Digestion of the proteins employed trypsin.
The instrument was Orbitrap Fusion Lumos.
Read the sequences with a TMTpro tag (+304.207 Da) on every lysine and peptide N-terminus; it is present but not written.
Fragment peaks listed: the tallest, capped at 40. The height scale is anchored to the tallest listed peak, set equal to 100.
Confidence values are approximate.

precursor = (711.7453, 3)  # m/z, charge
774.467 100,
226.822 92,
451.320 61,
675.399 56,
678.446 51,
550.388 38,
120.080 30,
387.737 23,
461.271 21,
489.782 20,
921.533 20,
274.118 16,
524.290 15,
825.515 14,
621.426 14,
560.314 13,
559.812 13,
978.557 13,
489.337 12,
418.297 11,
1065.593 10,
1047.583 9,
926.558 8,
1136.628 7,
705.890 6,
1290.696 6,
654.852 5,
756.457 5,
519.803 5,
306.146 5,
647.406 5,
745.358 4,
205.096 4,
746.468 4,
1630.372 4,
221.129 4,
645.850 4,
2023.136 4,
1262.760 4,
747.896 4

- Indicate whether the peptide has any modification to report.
  No.

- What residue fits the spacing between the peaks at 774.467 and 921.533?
  Peak-to-peak difference 147.066; matches phenylalanine (F), residue mass 147.068.

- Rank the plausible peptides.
  LAGEVFGSAATFGAVK
Posterior probability: 0.99
Lower-ranked matches: none found

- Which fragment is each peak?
  120.08 Imm-F, 205.10 int(FG), 306.15 int(TFG), 418.30 b1, 451.32 y1, 489.34 b2, 550.39 y2, 621.43 y3, 647.41 a4, 675.40 b4, 678.45 y4, 746.47 a5, 756.46 b5-H2O, 774.47 b5, 825.52 y5, 921.53 b6, 926.56 y6, 978.56 b7, 1047.58 b8-H2O, 1065.59 b8, 1136.63 b9, 1290.70 b11-H2O

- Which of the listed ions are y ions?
  y1, y2, y3, y4, y5 and y6.

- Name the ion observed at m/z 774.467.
  The peak at m/z 774.467 belongs to b5, i.e. the first 5 residues (LAGEV), charge 1+.